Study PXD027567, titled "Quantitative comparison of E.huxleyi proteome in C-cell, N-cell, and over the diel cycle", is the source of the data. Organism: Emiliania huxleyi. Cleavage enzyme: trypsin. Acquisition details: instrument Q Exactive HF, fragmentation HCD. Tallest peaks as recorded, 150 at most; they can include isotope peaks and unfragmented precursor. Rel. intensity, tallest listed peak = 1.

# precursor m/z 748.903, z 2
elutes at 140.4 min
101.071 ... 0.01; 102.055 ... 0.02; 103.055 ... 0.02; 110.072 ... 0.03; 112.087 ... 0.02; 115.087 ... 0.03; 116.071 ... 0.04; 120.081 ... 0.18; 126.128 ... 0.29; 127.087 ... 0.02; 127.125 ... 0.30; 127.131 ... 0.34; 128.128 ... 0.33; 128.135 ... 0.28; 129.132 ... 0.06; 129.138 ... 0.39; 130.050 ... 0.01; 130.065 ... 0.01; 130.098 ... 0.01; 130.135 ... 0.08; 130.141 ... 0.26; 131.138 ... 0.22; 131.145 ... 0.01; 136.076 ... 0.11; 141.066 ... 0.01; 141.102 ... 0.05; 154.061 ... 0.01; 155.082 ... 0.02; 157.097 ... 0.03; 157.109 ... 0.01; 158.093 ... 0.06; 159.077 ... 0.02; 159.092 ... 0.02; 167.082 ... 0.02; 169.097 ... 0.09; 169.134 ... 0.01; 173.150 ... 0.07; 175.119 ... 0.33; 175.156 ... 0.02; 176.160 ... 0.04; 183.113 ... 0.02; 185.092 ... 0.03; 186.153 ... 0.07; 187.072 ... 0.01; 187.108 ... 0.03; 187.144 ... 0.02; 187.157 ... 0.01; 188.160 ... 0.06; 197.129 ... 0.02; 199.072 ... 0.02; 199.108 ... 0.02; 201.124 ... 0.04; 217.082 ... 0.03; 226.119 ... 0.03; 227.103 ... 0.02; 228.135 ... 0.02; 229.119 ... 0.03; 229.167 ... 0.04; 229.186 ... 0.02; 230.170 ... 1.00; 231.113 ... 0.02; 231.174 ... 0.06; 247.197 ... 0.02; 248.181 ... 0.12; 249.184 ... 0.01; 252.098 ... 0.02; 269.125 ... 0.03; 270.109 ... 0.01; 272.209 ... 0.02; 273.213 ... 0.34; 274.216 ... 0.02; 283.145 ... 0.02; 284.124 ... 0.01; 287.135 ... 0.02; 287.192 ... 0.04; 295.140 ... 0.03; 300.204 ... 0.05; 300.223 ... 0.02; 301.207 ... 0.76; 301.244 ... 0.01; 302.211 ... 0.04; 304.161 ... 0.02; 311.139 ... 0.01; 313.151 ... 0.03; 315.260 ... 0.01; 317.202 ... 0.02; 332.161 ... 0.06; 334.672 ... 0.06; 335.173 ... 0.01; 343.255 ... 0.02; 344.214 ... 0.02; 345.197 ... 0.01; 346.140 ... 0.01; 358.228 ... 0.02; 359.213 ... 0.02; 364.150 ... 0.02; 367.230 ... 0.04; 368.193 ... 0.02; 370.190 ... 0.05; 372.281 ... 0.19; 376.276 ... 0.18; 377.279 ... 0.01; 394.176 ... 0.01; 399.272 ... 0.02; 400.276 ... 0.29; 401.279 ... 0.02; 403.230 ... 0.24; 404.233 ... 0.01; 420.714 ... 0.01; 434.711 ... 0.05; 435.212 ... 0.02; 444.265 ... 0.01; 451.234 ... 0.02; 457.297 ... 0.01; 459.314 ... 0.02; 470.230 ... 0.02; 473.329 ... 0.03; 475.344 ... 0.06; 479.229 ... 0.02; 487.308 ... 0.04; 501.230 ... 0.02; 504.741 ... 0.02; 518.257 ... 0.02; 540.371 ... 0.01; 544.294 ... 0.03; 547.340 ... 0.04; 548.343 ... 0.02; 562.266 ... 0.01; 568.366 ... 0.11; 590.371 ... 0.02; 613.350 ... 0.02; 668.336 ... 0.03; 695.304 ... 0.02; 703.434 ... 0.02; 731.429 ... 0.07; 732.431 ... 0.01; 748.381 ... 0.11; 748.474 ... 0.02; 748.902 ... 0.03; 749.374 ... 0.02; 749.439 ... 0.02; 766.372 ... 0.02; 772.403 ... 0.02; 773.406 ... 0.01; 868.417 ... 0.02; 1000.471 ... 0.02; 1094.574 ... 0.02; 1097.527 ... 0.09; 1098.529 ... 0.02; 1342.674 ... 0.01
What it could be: {"(+229.16)-AVPAYFTDVER": "99%"}
PTMs: a TMT 6/10/11-plex tag on the N-terminus; Chemical formula: C66[13C]4H106N15[15N]O20; Matched intensity: 74%; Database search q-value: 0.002; Precursor neutral mass: 1495.791 Da; Peptide ends: one end was not made by the enzyme; Order not fixed by the main ion series: F6-T7
Peak annotations: 175.119 is y(1) +R, 304.161 is y(2) +E, 403.230 is y(3) +V, 518.257 is y(4) +D, 766.372 is y(6) +FT, 1000.471 is y(8) +AY, 1097.527 is y(9) +P, 301.207 is b(1) +(+229.16)-A, 400.276 is b(2) +V, 568.366 is b(4) +PA, 731.429 is b(5) +Y, 1094.574 is b(8) +FTD, 157.109 is y(1)-H2O, 158.093 is y(1)-NH3, 287.135 is y(2)-NH3, 501.230 is y(4)-NH3, 273.213 is a(1), 372.281 is a(2), 540.371 is a(4), 703.434 is a(5), 748.902 is parent++, 141.102 is int. PA-CO, 169.097 is int. PA, 169.134 is int. VP-CO, 197.129 is int. VP, 199.072 is int. TD-H2O, 201.124 is int. VE-CO, 217.082 is int. TD, 229.119 is int. VE, 283.145 is int. YF-CO, 311.139 is int. YF, 332.161 is int. PAY, 346.140 is int. FTD-H2O, 364.150 is int. FTD, 479.229 is int. PAYF, 695.304 is int. PAYFTD, 102.055 is Imm-E, 112.087 is Imm-R-NH3, 120.081 is Imm-F, 136.076 is Imm-Y, 230.170 is whole tag, 126.128 is reporter ion, 127.125 is reporter ion, 127.131 is reporter ion, 128.128 is reporter ion, 128.135 is reporter ion, 129.132 is reporter ion, 129.138 is reporter ion, 130.135 is reporter ion, 130.141 is reporter ion, 131.138 is reporter ion, 131.145 is reporter ion, 231.174 is whole tag isotope, 274.216 is a(1) isotope, 302.211 is b(1) isotope, 401.279 is b(2) isotope, 404.233 is y(3) isotope, 732.431 is b(5) isotope, 1098.529 is y(9) isotope